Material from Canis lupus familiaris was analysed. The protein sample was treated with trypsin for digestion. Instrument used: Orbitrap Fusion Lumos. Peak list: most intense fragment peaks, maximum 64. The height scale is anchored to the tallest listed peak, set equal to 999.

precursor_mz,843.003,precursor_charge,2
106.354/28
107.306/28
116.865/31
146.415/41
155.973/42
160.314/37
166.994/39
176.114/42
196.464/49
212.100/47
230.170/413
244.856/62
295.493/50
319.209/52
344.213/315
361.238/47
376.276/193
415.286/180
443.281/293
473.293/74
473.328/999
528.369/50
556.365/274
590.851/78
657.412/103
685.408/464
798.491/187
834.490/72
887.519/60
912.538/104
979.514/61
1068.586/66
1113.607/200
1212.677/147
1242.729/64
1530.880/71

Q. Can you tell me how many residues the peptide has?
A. 11 residues.

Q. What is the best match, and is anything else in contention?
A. (+229.16)-NVIEINSNVPK(+229.16)
Posterior probability: 0.99
Close rivals: none in contention

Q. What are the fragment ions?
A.
ion	m/z
tag ion	230.170
b1	344.213
y1	376.276
a2	415.286
b2	443.281
y2	473.328
a3	528.369
b3	556.365
a4	657.412
b4	685.408
b5	798.491
precursor-NH3(2+)	834.490
y6	887.519
b6	912.538
b8	1113.607
b9	1212.677
y9	1242.729